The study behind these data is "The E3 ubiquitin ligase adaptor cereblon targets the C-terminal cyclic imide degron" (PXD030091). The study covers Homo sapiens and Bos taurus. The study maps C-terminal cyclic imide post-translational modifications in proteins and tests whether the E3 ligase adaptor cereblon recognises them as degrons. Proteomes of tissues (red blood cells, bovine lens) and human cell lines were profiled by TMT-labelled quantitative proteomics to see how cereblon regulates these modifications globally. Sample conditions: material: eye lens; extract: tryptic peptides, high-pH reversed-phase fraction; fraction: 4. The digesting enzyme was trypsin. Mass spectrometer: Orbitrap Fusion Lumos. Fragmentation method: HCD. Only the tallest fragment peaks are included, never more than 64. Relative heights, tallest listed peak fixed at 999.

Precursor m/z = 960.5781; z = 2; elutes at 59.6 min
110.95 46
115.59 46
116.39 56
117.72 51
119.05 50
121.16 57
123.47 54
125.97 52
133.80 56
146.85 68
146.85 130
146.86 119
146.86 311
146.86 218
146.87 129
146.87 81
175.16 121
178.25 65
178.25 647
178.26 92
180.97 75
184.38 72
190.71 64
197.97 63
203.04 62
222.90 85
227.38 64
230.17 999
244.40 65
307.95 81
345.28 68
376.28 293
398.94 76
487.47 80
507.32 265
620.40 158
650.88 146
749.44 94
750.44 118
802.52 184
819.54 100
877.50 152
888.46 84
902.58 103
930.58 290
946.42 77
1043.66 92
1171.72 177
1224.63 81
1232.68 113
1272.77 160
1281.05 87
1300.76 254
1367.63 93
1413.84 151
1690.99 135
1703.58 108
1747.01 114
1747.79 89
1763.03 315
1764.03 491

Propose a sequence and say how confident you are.
[+229.1629]-TK[+229.1629]NQLQEIMK[+229.1629]
Probability: 99%
Other contenders: n/a

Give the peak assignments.
230.17: tag ion, 376.28: y1, 507.32: y2, 620.40: y3, 650.88: b7^2, 749.44: y4, 802.52: b3, 877.50: y5, 902.58: a4, 930.58: b4, 1043.66: b5, 1171.72: b6, 1232.68: y8, 1272.77: a7, 1300.76: b7, 1413.84: b8

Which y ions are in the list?
y1, y2, y3, y4, y5 and y8.

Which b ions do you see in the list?
b3, b4, b5, b6, b7 and b8.

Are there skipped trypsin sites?
1 (after K2).